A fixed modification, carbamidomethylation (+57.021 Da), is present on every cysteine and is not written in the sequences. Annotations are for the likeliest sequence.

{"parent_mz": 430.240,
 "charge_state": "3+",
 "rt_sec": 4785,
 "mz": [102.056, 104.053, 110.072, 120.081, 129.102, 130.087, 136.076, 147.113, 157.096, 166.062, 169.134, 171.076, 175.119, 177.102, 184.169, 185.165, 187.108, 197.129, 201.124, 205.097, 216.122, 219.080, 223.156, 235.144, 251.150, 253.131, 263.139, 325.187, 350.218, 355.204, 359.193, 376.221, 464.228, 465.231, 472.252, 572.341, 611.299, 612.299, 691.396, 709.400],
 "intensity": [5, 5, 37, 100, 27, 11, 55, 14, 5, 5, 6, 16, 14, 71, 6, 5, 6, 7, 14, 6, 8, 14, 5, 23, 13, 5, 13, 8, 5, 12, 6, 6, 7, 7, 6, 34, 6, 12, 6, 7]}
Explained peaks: 147.113 y1, 376.221 y3, 572.341 y5, 709.400 y6, 355.204 y6++, 205.097 b2, 359.193 b6++, 129.102 y1-H2O, 130.087 y1-NH3, 691.396 y6-H2O, 177.102 a2, 169.134 internal PV-CO, 197.129 internal PV, 223.156 internal LH-CO, 235.144 internal YV-CO, 251.150 internal LH, 263.139 internal YV, 325.187 internal PVQ, 350.218 internal VLH, 110.072 H immonium, 120.081 F immonium, 136.076 Y immonium
Putative peptide: GFYVLHPVQTK, probability 99%
Mods: none
Chemical formula: C62H93N15O15
Share of listed intensity explained: 76%
Bond coverage: 5 of 10
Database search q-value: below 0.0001
Measured neutral mass: 1287.698 Da
Order not shown by the fragments: G1-F2, Y3-L5, P7-V8, Q9-T10

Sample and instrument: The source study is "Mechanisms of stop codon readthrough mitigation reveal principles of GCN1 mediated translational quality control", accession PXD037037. The study covers Caenorhabditis elegans and Homo sapiens. Proteolysis was carried out with trypsin. Fragmentation by HCD; spectra measured on Q Exactive HF.